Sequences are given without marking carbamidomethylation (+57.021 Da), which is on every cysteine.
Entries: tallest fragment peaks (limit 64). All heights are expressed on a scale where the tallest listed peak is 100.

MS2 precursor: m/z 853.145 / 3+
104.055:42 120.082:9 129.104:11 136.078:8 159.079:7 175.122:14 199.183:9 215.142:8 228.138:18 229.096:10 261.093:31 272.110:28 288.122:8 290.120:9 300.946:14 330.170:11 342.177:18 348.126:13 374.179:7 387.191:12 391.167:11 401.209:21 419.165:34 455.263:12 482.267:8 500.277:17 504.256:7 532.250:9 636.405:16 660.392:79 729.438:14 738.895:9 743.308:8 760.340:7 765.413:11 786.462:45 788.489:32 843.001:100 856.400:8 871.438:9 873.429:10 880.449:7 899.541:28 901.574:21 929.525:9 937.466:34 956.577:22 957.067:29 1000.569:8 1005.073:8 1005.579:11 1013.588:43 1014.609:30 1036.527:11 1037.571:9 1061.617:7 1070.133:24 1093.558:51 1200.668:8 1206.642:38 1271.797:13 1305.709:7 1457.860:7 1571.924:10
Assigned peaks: 175.122 is y1 +R | 660.392 is y5 | 788.489 is y6 +K | 901.574 is y7 +L | 1271.797 is y11 | 636.405 is y11(2+) | 1457.860 is y13 +AD | 729.438 is y13(2+) | 1571.924 is y14 +N | 786.462 is y14(2+) | 843.001 is y15(2+) +I | 899.541 is y16(2+) +I | 1013.588 is y18(2+) +NN | 1070.133 is y19(2+) +L | 159.079 is b2 +AS | 290.120 is b3 +M | 419.165 is b4 +E | 532.250 is b5 +L | 760.340 is b7 +NN | 873.429 is b8 +I | 1005.073 is y18-17(2+) | 1061.617 is y19-17(2+) | 272.110 is b3-18 | 743.308 is b7-17 | 856.400 is b8-17 | 391.167 is a4 | 504.256 is a5 | 228.138 is int LN | 229.096 is int NN | 261.093 is int ME | 348.126 is int SME | 374.179 is int MEL | 104.055 is Imm-M | 120.082 is Imm-F | 1005.579 is y18-17(2+) isotope
Leading candidate: ASMELNNIINADGSLLLKPFQLR
Est. probability: 0.99
Mods: none; Chemical formula: C113H189N31O34S; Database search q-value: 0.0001; Source protein: YceG family protein (RAK27_13150, A0AAW9JY96); Organism: Carnobacterium maltaromaticum; Neutral mass: 2556.413 Da; Residues whose order the peaks leave open: A1-S2, A11-D12, G13-L16, P19-L22
Looks chimeric with: LTDAVLGVGDWLFSGR (2+, m/z 853.46): 215.142 is b2 | 330.170 is b3 | 401.209 is b4 | 500.277 is b5 | 765.413 is y6 | 880.449 is y7 | 937.466 is y8 | 1093.558 is y10 | 1206.642 is y11 | 1305.709 is y12

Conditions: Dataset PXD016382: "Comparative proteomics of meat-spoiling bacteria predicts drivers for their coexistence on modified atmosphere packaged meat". Experimental condition: material: bacterial cells; medium: meat simulation medium; time: exponential growth phase. Digestion was done with trypsin. Peptides were fragmented with HCD and the spectra were recorded on Q Exactive HF-X.